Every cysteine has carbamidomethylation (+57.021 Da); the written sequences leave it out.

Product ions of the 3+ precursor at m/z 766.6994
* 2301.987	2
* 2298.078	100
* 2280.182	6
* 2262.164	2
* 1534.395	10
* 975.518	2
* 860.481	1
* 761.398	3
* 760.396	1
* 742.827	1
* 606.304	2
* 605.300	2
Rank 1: unassigned
Observed mass: 2297.076 Da

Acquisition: The sample was prepared from Akkermansia muciniphila ATCC BAA-835. The sample: strain: ATCC BAA-835; treatment: monoculture; medium: BHI base medium; material: cell pellet; time: 24 h. The protein sample was treated with trypsin for digestion. Spectra were acquired on timsTOF Pro.